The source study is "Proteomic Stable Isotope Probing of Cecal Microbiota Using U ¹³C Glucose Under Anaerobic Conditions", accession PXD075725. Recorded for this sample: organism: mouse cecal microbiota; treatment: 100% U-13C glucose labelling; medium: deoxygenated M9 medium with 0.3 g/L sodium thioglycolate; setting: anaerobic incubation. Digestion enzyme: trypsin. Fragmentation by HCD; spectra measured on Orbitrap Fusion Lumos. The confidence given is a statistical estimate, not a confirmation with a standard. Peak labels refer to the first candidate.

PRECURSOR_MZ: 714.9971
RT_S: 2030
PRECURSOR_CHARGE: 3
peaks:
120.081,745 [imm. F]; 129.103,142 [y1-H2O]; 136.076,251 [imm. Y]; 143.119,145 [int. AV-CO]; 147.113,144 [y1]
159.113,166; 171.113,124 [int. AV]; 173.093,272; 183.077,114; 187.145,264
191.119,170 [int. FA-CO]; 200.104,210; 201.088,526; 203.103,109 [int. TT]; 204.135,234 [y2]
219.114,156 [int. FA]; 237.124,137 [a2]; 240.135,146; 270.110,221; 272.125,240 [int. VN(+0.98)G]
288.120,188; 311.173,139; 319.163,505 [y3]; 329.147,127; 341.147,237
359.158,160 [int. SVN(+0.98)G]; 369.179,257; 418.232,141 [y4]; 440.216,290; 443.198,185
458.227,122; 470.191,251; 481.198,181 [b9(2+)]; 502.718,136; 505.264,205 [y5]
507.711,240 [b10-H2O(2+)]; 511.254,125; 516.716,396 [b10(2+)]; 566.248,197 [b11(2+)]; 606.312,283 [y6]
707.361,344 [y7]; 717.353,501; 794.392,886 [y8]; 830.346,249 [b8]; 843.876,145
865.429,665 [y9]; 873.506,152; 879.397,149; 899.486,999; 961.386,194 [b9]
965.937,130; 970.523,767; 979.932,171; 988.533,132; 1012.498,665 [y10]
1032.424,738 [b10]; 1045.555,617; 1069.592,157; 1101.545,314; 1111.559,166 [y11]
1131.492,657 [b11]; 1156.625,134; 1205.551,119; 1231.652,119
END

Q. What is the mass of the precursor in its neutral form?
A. The value is 2141.969 Da, the product of (m/z − 1.00728) and 3.

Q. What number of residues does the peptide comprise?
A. Its length is 21 residues.

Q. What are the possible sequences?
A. TYGGHGEQMAVFASTTSVN(+0.98)GK (0.95)

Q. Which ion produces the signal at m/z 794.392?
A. The annotation at m/z 794.392 is y8, which stands for the last 8 residues (STTSVNGK), charge 1+.

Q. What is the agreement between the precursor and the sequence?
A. We calculate m/z 714.9969, so the error is +0.3 ppm.

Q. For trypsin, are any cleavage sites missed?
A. Count: 0.